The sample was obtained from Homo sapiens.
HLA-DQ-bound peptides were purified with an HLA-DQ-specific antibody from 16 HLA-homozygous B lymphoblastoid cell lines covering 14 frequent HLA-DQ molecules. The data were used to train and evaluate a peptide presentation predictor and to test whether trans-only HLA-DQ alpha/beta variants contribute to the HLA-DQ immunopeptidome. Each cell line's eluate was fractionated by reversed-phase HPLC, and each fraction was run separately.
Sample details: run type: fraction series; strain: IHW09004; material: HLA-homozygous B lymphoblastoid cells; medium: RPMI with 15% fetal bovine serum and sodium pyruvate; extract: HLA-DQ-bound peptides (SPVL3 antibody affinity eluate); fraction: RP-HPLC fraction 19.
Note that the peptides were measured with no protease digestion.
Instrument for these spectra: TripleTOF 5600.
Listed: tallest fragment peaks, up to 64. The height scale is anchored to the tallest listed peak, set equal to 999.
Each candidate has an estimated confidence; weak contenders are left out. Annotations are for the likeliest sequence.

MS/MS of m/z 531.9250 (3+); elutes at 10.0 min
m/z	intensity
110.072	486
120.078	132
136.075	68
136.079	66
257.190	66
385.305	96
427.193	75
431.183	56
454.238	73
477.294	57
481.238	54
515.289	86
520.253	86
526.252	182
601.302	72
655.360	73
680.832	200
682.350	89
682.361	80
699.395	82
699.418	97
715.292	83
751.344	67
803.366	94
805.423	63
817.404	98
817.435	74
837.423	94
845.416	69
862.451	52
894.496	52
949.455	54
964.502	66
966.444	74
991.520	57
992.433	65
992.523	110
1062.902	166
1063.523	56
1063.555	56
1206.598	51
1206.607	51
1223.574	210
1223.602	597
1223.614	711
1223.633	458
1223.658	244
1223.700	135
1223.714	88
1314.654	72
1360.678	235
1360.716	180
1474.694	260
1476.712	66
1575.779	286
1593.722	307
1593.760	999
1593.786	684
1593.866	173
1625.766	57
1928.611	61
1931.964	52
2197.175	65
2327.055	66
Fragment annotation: 110.072 -> immonium H | 120.078 -> immonium F | 136.075 -> immonium Y | 427.193 -> b4-NH3+ | 526.252 -> y8++ | 680.832 -> b11++ | 682.361 -> b6-NH3+ | 699.395 -> b6+ | 715.292 -> y6-NH3+ | 845.416 -> b7-NH3+ | 862.451 -> b7+ | 991.520 -> b8-H2O+ | 1206.598 -> b10-NH3+ | 1223.614 -> b10+ | 1360.678 -> b11+ | 1474.694 -> b12+
ID: TREGVRYFVDHNT
Assignment confidence: 99%
Modified residues: none | Theoretical neutral mass: 1592.7696 Da | Matched intensity: 29% | Bond coverage: 6 of 12 | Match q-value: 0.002 | From protein: NEDD4-like E3 ubiquitin-protein ligase WWP1 (WWP1, Q9H0M0) | Neutral mass: 1592.753 Da | Residues the ladder does not order: T1-V5, F8-D10